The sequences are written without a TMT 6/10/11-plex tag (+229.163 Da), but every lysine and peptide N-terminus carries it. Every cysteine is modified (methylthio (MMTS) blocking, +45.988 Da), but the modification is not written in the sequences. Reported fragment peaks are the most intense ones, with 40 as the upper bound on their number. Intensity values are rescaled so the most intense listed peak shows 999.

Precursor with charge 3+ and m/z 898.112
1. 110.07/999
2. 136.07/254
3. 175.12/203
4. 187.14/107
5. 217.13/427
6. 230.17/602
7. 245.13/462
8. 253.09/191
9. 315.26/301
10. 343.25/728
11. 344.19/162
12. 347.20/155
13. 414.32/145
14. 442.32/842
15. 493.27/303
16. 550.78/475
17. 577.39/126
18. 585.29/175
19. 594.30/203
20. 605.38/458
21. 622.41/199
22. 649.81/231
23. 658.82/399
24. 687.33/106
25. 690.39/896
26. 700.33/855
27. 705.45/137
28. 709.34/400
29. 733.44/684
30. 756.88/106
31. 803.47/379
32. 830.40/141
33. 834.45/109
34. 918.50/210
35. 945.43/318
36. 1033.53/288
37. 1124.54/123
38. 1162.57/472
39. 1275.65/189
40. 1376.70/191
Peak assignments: 175.12 -> y1 +R | 347.20 -> y3 +AT | 690.39 -> y6 +PFV | 803.47 -> y7 +I | 918.50 -> y8 +D | 1033.53 -> y9 +D | 1162.57 -> y10 +E | 1275.65 -> y11 +I | 1376.70 -> y12 +T | 343.25 -> b1 +L | 442.32 -> b2 +V | 605.38 -> b3 +Y | 733.44 -> b4 +Q | 493.27 -> b6(2+) +HD | 550.78 -> b7(2+) +D | 594.30 -> b8(2+) +S | 658.82 -> b9(2+) +E | 709.34 -> b10(2+) +T | 830.40 -> b12(2+) +IE | 945.43 -> b14(2+) +DD | 585.29 -> b8-H2O(2+) | 649.81 -> b9-H2O(2+) | 700.33 -> b10-H2O(2+) | 756.88 -> b11-H2O(2+) | 315.26 -> a1 | 414.32 -> a2 | 577.39 -> a3 | 705.45 -> a4 | 217.13 -> int. PF-CO | 245.13 -> int. PF | 253.09 -> int. HD | 344.19 -> int. PFV | 110.07 -> immonium H | 136.07 -> immonium Y | 230.17 -> cleaved tag
Assignment: LVYQHDDSETIEDDIPFVATR
ID confidence: secure
Chemical formula: C116[13C]4H183N28[15N]O41 | Monoisotopic mass: 2691.3231 Da | Intensity explained: 95% | Cleavages seen: 16 of 20 | Measured neutral mass: 2691.314 Da | Order not shown by the fragments: H5-D6, P16-V18, A19-T20

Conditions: Species listed for the study: Mus musculus and Rattus norvegicus. Protease for the digest: trypsin. Acquisition was done on Q Exactive HF.